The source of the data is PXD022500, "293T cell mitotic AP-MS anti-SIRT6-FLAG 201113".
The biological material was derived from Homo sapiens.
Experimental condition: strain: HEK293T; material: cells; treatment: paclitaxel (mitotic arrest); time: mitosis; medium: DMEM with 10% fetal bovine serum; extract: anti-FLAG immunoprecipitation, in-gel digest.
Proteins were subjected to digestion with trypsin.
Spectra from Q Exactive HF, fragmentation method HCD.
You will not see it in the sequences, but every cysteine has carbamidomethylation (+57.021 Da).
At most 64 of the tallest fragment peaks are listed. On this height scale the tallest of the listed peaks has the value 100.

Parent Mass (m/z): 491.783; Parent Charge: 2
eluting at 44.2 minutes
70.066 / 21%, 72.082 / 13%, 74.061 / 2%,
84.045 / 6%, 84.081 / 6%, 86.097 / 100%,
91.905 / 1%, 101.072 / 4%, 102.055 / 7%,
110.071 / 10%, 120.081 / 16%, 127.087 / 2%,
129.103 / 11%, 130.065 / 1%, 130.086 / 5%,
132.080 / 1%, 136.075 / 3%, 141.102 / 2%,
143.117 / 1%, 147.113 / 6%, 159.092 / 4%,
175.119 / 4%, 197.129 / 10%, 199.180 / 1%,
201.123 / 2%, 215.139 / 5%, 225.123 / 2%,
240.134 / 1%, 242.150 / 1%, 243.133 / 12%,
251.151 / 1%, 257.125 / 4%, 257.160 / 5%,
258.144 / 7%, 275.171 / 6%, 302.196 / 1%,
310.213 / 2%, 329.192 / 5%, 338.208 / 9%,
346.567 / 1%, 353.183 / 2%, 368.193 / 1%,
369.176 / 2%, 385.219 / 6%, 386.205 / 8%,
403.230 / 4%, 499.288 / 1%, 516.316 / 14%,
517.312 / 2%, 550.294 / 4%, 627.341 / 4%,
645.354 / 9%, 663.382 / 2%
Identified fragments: y1+ 147.113 | y2+ 275.171 | y3+ 403.230 | y4+ 516.316 | y5+ 645.354 | b2+ 225.123 | b3+ 338.208 | y1-H2O+ 129.103 | y1-NH3+ 130.086 | y2-H2O+ 257.160 | y2-NH3+ 258.144 | y3-H2O+ 385.219 | y3-NH3+ 386.205 | y4-NH3+ 499.288 | y5-H2O+ 627.341 | a1+ 84.045 | a2+ 197.129 | a3+ 310.213 | internal LE-CO 215.139 | internal LQ 242.150 | internal LE 243.133 | internal QQ 257.125 | Imm-K-NH3 84.081 | Imm-L/I 86.097 | Imm-Q 101.072 | Imm-E 102.055
Possible peptides:
1) [Gln->pyro-Glu]-QLLELQQK, probability 0.99
Modifications: cyclisation to pyroglutamate on the N-terminus
Share of listed intensity explained: 70%
Source protein: Pre-mRNA cleavage complex 2 protein Pcf11 (PCF11, O94913)
Residues: 214-221
Organism: Homo sapiens
Measured neutral mass: 981.551 Da